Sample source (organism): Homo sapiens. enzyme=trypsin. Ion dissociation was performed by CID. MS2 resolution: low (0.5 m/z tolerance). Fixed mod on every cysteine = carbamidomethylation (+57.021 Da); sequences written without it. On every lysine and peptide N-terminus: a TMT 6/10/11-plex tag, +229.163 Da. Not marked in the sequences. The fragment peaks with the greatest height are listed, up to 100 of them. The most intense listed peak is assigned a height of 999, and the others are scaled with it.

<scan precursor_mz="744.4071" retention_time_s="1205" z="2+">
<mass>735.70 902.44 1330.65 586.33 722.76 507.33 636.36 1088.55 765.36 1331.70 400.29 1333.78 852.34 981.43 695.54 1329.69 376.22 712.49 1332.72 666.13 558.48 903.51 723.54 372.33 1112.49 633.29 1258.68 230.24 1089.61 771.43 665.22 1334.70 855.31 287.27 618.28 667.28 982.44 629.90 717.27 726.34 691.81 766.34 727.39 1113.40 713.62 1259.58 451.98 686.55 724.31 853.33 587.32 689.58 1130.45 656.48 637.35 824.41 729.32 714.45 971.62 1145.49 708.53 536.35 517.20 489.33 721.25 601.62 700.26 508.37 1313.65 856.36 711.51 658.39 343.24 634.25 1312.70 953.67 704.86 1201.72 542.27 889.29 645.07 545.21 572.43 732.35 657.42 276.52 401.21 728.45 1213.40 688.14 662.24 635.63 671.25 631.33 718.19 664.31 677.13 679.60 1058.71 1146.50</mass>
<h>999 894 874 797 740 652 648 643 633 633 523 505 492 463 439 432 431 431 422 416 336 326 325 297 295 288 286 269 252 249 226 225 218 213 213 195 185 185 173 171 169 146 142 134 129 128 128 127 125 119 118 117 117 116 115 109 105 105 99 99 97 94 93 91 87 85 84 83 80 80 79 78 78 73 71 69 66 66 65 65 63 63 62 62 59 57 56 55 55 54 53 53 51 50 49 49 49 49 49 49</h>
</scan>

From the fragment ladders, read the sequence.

The precursor at m/z 744.4071, charge 2+, has a neutral mass of 1486.800 Da.

y ladder, read from the C-terminal end, beginning with water plus a proton (19.018):
y1 376.22: +357.20 = K(+229.16)
y2 507.33: +131.11 = M
y3 636.36: +129.03 = E
y4 765.36: +129.00 = E
y5 902.44: +137.08 = H
y6 1088.55: +186.11 = W
y7 1201.72: +113.17 = L/I
Delta mass, final y ion to intact peptide (MH+): 286.09 = G with the terminal +229.16

b series, read from the N-terminus, starting from a proton (1.007):
b1 287.27: +286.26 = G with the terminal +229.16
b2 400.29: +113.02 = L/I
b3 586.33: +186.04 = W
b5 852.34: +266.01 = tentatively E + H, order unknown
b6 981.43: +129.09 = E
b7 1112.49: +131.06 = M
Last b -> MH+ - H2O (whole peptide): 357.31 = K(+229.16)

Spectrum assigned to GLWHEEMK (calc. 1486.801 Da). Note that the steps do not separate L from I.

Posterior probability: 0.99
Fragment matches: {"376.22": "y1+", "507.33": "y2+", "636.36": "y3+", "765.36": "y4+", "902.44": "y5+", "451.98": "y5++", "1088.55": "y6+", "1201.72": "y7+", "287.27": "b1+", "400.29": "b2+", "586.33": "b3+", "852.34": "b5+", "981.43": "b6+", "1112.49": "b7+", "489.33": "y2-H2O+", "618.28": "y3-H2O+", "372.33": "a2+", "558.48": "a3+", "824.41": "a5+", "735.70": "parent-H2O++", "401.21": "b2+ isotope", "508.37": "y2+ isotope", "587.32": "b3+ isotope", "637.35": "y3+ isotope", "766.34": "y4+ isotope", "853.33": "b5+ isotope", "903.51": "y5+ isotope", "982.44": "b6+ isotope", "1089.61": "y6+ isotope", "1113.40": "b7+ isotope"}